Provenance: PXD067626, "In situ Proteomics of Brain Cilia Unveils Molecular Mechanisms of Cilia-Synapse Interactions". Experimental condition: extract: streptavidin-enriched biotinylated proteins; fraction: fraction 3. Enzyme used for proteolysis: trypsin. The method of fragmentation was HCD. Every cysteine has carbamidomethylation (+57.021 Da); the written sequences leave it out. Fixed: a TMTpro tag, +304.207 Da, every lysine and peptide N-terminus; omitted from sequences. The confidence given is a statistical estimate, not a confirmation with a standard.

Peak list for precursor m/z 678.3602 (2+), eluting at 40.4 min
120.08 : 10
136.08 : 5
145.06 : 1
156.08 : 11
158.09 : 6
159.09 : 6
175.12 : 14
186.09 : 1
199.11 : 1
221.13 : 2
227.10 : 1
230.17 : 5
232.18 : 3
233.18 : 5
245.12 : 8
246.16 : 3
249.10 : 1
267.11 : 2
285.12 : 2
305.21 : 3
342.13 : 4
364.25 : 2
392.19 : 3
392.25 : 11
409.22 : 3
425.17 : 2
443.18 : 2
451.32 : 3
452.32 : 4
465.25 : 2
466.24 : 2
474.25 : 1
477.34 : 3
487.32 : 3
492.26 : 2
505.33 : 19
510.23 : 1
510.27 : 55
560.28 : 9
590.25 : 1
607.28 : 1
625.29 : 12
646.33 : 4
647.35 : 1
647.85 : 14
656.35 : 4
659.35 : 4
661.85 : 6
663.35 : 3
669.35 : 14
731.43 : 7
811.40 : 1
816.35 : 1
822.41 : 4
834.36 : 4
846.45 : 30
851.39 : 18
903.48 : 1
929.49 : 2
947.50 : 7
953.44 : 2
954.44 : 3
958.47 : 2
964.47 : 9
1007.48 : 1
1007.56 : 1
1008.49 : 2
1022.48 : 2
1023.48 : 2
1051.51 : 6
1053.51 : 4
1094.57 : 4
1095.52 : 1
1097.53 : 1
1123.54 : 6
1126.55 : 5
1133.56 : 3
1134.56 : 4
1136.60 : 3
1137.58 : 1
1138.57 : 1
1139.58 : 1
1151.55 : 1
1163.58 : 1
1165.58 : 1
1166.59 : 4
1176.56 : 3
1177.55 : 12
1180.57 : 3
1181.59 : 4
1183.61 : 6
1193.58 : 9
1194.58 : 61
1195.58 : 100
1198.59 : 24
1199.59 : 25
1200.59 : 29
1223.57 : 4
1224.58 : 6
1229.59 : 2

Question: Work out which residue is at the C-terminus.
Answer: R, arginine.

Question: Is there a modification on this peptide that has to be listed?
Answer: The answer is no.

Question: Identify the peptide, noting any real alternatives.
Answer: SLPEDTFSR - 0.99

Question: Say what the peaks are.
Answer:
510.27,y4
846.45,b5
505.33,b2
851.39,y7
669.35,precursor-H2O^2
175.12,y1
625.29,y5
392.25,b1
120.08,Imm-F
964.47,y8
245.12,y2-NH3
947.50,b6
731.43,b4
158.09,y1-NH3
342.13,internal PED
1094.57,b7
834.36,y7-NH3
305.21,cleaved tag
477.34,a2
409.22,y3
487.32,b2-H2O
392.19,y3-NH3
929.49,b6-H2O
443.18,internal PEDT
492.26,y4-H2O
364.25,a1
590.25,internal PEDTF
607.28,y5-H2O

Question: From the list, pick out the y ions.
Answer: y1, y3, y4, y5, y7 and y8.